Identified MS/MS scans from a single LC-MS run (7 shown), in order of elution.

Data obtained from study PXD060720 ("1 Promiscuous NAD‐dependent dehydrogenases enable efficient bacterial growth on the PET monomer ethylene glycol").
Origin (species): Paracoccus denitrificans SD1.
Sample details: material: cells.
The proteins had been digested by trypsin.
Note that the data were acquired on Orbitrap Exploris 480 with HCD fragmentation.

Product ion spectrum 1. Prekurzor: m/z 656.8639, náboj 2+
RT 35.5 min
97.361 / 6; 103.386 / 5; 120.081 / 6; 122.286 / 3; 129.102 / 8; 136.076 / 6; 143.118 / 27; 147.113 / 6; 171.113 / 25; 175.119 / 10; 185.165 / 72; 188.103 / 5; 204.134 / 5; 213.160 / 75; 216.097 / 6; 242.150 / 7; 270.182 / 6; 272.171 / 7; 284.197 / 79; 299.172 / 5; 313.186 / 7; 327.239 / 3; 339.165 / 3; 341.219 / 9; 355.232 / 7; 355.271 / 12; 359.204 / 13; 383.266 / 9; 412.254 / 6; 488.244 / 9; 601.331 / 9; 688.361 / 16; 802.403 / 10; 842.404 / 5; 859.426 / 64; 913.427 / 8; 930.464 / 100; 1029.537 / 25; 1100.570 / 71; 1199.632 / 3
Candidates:
1. IVAVAGNSIESPR (almost certain, 99%)
Assignments: 175.119 -> y_1; 272.171 -> y_2; 359.204 -> y_3; 488.244 -> y_4; 601.331 -> y_5; 688.361 -> y_6; 802.403 -> y_7; 859.426 -> y_8; 930.464 -> y_9; 1029.537 -> y_10; 1100.570 -> y_11; 1199.632 -> y_12; 213.160 -> b_2; 284.197 -> b_3; 383.266 -> b_4; 842.404 -> y_8-17; 185.165 -> a_2; 355.271 -> a_4; 143.118 -> int. VA-28; 171.113 -> int. VA; 242.150 -> int. AVA; 270.182 -> int. VAV; 299.172 -> int. AVAG; 341.219 -> int. VAVA

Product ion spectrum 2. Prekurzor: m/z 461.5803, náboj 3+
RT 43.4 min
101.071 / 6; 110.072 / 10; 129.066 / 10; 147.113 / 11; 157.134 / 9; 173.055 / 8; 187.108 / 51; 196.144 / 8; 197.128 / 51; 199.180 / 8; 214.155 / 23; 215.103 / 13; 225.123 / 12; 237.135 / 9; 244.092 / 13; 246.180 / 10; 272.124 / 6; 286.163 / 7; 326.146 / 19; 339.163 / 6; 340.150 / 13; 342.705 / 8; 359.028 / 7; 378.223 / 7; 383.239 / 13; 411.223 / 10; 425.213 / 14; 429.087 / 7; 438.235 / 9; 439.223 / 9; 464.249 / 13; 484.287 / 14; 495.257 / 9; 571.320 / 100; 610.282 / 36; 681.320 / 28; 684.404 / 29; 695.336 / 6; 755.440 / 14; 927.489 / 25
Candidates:
1. QIDVGDALSTHVK (almost certain, 99%)
Assignments: 147.113 -> y_1; 246.180 -> y_2; 383.239 -> y_3; 484.287 -> y_4; 571.320 -> y_5; 286.163 -> y_5^2+; 684.404 -> y_6; 342.705 -> y_6^2+; 755.440 -> y_7; 378.223 -> y_7^2+; 927.489 -> y_9; 464.249 -> y_9^2+; 225.123 -> b_2-17; 339.163 -> b_3-18; 340.150 -> b_3-17; 438.235 -> b_4-18; 439.223 -> b_4-17; 495.257 -> b_5-18; 610.282 -> b_6-18; 681.320 -> b_7-18; 101.071 -> a_1; 214.155 -> a_2; 173.055 -> int. GD; 187.108 -> int. DV-28; 215.103 -> int. DV; 237.135 -> int. HV; 244.092 -> int. GDA; 272.124 -> int. DVG; 326.146 -> int. STH; 425.213 -> int. STHV; 110.072 -> immonium H

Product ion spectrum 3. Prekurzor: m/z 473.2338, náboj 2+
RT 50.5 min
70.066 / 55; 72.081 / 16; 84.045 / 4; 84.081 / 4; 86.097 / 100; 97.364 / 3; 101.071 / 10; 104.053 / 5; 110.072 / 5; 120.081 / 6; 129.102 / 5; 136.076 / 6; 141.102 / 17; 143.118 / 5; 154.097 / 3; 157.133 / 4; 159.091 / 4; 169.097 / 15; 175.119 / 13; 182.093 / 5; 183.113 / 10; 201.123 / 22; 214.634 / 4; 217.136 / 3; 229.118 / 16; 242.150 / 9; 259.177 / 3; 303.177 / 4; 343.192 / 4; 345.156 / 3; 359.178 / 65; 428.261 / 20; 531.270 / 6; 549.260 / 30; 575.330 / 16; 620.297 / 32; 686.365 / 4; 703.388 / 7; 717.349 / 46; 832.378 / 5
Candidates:
1. IDPAGWMR (almost certain, 99%)
Assignments: 175.119 -> y_1; 549.260 -> y_4; 620.297 -> y_5; 717.349 -> y_6; 359.178 -> y_6^2+; 832.378 -> y_7; 229.118 -> b_2; 201.123 -> a_2; 141.102 -> int. PA-28; 169.097 -> int. PA; 70.066 -> immonium P; 86.097 -> immonium L/I; 104.053 -> immonium M; 159.091 -> immonium W

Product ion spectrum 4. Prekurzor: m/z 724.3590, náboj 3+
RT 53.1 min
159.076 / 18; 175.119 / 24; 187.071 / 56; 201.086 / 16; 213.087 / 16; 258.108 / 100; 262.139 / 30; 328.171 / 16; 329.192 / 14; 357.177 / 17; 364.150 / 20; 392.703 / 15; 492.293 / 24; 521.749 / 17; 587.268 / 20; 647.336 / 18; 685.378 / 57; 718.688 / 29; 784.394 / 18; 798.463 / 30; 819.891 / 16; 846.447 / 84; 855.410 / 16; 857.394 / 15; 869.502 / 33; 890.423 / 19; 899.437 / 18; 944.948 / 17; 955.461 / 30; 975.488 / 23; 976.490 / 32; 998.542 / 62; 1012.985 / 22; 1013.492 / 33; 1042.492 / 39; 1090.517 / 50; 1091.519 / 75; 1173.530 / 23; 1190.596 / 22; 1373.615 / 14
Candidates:
1. GNRPFIIAEMSGNHNASLDK (almost certain, 99%)
Assignments: 262.139 -> y_2; 647.336 -> y_6; 784.394 -> y_7; 392.703 -> y_7^2+; 955.461 -> y_9; 1042.492 -> y_10; 521.749 -> y_10^2+; 1173.530 -> y_11; 587.268 -> y_11^2+; 1373.615 -> y_13; 328.171 -> b_3; 685.378 -> b_6; 798.463 -> b_7; 869.502 -> b_8; 998.542 -> b_9; 819.891 -> b_15^2+; 855.410 -> b_16^2+; 1012.985 -> b_19^2+; 890.423 -> b_17-17^2+; 718.688 -> prec-17^3+; 159.076 -> int. AS; 201.086 -> int. AE; 1013.492 -> b_19^2+ iso1

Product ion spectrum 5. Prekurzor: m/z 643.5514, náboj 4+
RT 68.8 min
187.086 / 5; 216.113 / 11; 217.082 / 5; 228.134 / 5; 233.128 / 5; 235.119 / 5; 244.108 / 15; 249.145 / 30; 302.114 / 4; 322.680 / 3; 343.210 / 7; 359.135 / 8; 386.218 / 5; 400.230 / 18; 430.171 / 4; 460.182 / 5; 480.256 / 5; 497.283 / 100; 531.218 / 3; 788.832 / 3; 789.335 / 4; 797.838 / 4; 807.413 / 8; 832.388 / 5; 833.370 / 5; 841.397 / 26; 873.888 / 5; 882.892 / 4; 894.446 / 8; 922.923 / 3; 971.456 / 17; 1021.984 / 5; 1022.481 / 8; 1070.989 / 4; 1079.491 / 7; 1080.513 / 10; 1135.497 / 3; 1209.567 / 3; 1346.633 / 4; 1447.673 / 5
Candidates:
1. VAGWDTPYPHTHEWSYFPGPAR (almost certain, 99%)
Assignments: 343.210 -> y_3; 400.230 -> y_4; 497.283 -> y_5; 249.145 -> y_5^2+; 322.680 -> y_6^2+; 807.413 -> y_7; 894.446 -> y_8; 1209.567 -> y_10; 1346.633 -> y_11; 1447.673 -> y_12; 841.397 -> y_14^2+; 922.923 -> y_15^2+; 971.456 -> y_16^2+; 1021.984 -> y_17^2+; 1079.491 -> y_18^2+; 228.134 -> b_3; 882.892 -> b_15^2+; 480.256 -> y_5-17; 832.388 -> y_14-18^2+; 873.888 -> b_15-18^2+; 216.113 -> int. GW-28; 217.082 -> int. DT; 235.119 -> int. PH; 244.108 -> int. GW; 302.114 -> int. WD; 359.135 -> int. GWD; 430.171 -> int. AGWD; 460.182 -> int. GWDT; 1022.481 -> y_17^2+ iso1

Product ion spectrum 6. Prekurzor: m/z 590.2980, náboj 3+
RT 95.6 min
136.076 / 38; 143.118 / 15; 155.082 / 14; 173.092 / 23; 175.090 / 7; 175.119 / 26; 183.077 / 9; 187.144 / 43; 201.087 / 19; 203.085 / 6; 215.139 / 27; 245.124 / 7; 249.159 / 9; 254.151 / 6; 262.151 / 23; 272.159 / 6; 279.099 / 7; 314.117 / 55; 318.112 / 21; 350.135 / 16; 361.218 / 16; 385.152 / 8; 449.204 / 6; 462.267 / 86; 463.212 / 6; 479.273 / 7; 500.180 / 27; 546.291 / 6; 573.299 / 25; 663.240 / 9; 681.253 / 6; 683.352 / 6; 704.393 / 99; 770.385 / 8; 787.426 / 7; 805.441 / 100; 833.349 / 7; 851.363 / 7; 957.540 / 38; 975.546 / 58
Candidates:
1. EAMADYLGLTLETVSR (highly likely, 90%)
2. EAMADYLGLTIETVSR (less likely, 5%)
The I/L forms fit the peaks equally well.
Assignments for the leading candidate: 175.119 -> y_1; 262.151 -> y_2; 361.218 -> y_3; 462.267 -> y_4; 704.393 -> y_6; 805.441 -> y_7; 975.546 -> y_9; 201.087 -> b_2; 681.253 -> b_6; 851.363 -> b_8; 245.124 -> y_2-17; 573.299 -> y_5-18; 787.426 -> y_7-18; 957.540 -> y_9-18; 479.273 -> y_9-18^2+; 183.077 -> b_2-18; 314.117 -> b_3-18; 385.152 -> b_4-18; 500.180 -> b_5-18; 663.240 -> b_6-18; 833.349 -> b_8-18; 173.092 -> a_2; 175.090 -> int. AM-28; 187.144 -> int. LT-28; 203.085 -> int. AM; 215.139 -> int. LT; 254.151 -> int. GLT-18; 272.159 -> int. GLT; 279.099 -> int. DY; 318.112 -> int. MAD; 350.135 -> int. ADY; 449.204 -> int. DYLG; 136.076 -> immonium Y

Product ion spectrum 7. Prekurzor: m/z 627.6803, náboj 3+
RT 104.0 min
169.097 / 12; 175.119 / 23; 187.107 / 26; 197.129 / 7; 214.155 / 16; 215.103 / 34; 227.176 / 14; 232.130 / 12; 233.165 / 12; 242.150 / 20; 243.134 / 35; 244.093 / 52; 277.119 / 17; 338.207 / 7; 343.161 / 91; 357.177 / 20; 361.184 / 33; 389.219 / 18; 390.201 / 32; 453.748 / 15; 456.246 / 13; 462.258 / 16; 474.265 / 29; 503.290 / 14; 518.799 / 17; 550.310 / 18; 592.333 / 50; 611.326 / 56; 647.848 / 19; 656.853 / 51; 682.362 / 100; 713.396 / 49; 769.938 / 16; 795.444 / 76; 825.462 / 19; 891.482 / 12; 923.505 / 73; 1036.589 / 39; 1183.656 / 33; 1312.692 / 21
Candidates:
1. VDQLLEFLQIAHLGER (almost certain, 99%)
Assignments: 175.119 -> y_1; 361.184 -> y_3; 474.265 -> y_4; 611.326 -> y_5; 682.362 -> y_6; 795.444 -> y_7; 923.505 -> y_8; 462.258 -> y_8^2+; 1036.589 -> y_9; 518.799 -> y_9^2+; 1183.656 -> y_10; 592.333 -> y_10^2+; 1312.692 -> y_11; 656.853 -> y_11^2+; 713.396 -> y_12^2+; 769.938 -> y_13^2+; 891.482 -> y_15^2+; 215.103 -> b_2; 343.161 -> b_3; 456.246 -> b_4; 389.219 -> y_7-18^2+; 453.748 -> y_8-17^2+; 647.848 -> y_11-18^2+; 825.462 -> y_14-17^2+; 187.107 -> a_2; 214.155 -> int. QL-28; 227.176 -> int. LL; 242.150 -> int. QL; 243.134 -> int. LE; 244.093 -> int. DQ; 277.119 -> int. EF; 357.177 -> int. DQL; 390.201 -> int. LEF; 503.290 -> int. LLEF